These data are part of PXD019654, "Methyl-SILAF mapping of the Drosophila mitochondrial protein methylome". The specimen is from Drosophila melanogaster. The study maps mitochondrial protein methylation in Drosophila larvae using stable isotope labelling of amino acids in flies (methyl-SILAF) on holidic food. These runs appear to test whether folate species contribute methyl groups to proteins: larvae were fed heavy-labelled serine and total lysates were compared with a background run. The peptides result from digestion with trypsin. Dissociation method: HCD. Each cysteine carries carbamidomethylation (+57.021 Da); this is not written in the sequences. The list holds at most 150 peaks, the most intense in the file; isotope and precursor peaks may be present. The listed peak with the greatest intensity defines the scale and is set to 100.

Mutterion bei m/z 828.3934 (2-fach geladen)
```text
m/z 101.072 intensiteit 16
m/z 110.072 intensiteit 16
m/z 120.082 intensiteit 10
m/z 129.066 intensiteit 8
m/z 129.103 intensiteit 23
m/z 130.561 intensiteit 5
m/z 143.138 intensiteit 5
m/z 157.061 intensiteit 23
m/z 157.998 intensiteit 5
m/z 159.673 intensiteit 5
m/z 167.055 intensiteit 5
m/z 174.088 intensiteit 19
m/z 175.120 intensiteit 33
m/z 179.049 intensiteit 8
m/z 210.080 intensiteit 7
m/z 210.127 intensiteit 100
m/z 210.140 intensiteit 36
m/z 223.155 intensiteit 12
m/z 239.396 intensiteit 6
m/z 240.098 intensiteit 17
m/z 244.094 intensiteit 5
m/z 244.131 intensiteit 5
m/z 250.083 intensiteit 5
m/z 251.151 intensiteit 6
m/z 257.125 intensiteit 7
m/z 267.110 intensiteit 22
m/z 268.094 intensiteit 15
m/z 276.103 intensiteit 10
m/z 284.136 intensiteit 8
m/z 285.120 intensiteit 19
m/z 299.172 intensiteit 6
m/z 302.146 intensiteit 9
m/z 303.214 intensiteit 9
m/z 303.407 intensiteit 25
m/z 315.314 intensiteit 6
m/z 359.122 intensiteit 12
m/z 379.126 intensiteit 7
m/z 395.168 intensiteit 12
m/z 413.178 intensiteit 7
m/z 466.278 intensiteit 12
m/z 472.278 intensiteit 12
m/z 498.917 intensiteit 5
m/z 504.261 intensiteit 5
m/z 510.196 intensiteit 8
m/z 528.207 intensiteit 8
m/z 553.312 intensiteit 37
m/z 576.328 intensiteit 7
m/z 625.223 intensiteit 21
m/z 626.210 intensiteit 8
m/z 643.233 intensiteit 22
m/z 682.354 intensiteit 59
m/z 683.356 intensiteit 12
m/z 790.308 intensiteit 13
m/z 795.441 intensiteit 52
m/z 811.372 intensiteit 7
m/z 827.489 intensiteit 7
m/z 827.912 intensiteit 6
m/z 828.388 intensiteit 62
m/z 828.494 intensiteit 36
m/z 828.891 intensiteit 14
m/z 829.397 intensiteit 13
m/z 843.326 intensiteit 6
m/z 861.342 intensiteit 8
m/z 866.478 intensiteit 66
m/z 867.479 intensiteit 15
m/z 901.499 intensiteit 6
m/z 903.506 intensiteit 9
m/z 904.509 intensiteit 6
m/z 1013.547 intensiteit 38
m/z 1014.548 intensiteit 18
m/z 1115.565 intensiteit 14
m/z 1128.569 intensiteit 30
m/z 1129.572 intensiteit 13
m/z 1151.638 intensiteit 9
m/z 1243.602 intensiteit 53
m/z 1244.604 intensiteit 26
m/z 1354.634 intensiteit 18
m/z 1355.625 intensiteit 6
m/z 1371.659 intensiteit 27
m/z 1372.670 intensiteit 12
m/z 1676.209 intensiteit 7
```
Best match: (fo)-QQQDDFAIESYKR [80%]; alternatively anything else [20%]
Measured neutral mass: 1654.772 Da
Peak assignments:
101.07: immonium Q
120.08: immonium F
129.07: a1
157.06: b1
175.12: y1
244.09: QD internal
257.13: a2
267.11: b2-H2O
268.09: b2-NH3
285.12: b2
303.21: y2
359.12: QDD internal
395.17: b3-H2O
413.18: b3
466.28: y3
510.20: b4-H2O
528.21: b4
553.31: y4
625.22: b5-H2O
626.21: b5-NH3
643.23: b5
682.35: y5
683.36: y5 isotope
790.31: b6
795.44: y6
828.39: prec^2
828.89: prec^2 isotope
829.40: prec^2 2nd isotope
843.33: b7-H2O
861.34: b7
866.48: y7
867.48: y7 isotope
1013.55: y8
1014.55: y8 isotope
1128.57: y9
1129.57: y9 isotope
1243.60: y10
1244.60: y10 isotope
1354.63: y11-NH3
1355.63: y11-NH3 isotope
1371.66: y11
1372.67: y11 isotope